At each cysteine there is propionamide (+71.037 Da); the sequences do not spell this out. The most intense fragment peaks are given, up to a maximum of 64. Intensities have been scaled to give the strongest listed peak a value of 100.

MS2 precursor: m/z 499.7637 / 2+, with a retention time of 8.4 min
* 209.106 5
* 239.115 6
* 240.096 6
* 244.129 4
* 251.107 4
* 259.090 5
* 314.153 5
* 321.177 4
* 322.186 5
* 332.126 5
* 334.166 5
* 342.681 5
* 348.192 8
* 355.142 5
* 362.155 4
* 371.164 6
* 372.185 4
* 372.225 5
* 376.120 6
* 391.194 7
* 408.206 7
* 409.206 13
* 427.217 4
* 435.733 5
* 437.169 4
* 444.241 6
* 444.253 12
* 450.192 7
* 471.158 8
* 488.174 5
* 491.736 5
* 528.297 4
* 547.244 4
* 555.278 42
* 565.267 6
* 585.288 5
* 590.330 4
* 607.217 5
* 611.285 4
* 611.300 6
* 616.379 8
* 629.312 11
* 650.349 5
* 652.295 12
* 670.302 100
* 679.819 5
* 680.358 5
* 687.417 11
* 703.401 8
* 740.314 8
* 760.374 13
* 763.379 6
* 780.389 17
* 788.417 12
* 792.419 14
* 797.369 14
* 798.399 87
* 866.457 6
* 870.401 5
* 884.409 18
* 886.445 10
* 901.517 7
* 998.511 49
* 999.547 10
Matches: {"SLKDFSSSK": "near certain, 99%"}
PTMs: none; Precursor neutral mass: 997.513 Da; Stretches of unproven order: S1-L2, S7-K9
Identified fragments: KD internal = 244.129, y3 = 321.177, y7-NH3++ = 391.194, y4 = 408.206, b4-NH3 = 427.217, DFSS internal = 437.169, b4 = 444.241, y5 = 555.278, y6-H2O = 652.295, y6 = 670.302, y7-H2O = 780.389, y7 = 798.399, p = 998.511

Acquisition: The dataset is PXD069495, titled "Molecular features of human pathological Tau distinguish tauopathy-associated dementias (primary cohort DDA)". In terms of species, the sample is from Homo sapiens. Experimental condition: material: cerebral cortex; clinical group: chronic traumatic encephalopathy; extract: sarkosyl-insoluble fraction. enzyme=trypsin. Tandem mass spectra were obtained on timsTOF Pro.